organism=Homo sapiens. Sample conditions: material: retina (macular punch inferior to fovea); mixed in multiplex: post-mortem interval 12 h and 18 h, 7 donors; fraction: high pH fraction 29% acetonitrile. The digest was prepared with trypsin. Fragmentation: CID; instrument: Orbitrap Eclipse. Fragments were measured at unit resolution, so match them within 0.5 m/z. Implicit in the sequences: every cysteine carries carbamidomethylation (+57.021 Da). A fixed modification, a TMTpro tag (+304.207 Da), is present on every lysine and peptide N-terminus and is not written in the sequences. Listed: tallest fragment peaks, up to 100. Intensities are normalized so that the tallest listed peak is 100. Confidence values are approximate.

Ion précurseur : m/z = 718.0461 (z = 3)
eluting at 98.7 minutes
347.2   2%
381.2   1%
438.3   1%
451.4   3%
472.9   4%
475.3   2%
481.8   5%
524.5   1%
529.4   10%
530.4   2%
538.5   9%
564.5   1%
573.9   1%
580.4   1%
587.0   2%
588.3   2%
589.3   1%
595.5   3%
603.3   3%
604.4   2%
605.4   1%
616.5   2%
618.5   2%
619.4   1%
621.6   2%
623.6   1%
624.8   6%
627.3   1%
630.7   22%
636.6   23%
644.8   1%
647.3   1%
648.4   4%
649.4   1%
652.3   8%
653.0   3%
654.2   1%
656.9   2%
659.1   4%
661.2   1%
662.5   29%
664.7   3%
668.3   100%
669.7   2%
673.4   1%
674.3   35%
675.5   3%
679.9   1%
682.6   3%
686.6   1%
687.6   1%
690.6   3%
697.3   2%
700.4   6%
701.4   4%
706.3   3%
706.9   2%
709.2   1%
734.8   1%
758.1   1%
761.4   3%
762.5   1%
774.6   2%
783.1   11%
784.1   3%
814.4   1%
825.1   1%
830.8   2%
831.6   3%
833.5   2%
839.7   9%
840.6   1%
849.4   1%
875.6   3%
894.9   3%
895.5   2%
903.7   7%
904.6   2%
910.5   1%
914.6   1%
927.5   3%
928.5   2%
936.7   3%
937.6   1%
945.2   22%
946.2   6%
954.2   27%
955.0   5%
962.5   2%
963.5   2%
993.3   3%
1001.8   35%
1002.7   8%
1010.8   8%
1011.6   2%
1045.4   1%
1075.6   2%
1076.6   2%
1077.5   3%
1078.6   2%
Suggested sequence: EDVLNSLNNNFLQTLN (90%)
PTMs: only the fixed ones; Chemical formula: C87[13C]7H151N23[15N]2O32; Theoretical neutral mass: 2151.1133 Da; Explained intensity: 22%; Cleavages seen: 8 of 15; Peptide ends: one end was not made by the enzyme; Residues the ladder does not order: E1-V3, S6-L7, N8-F11, Q13-T14
Explained peaks:
475.3  y4
588.3  y5
1077.5  y9
648.4  b3
761.4  b4
875.6  b5
538.5  b7^2
783.1  b11^2
839.7  b12^2
954.2  b14^2
1010.8  b15^2
1001.8  b15-H2O^2
649.4  b3+i
762.5  b4+i
1078.6  y9+i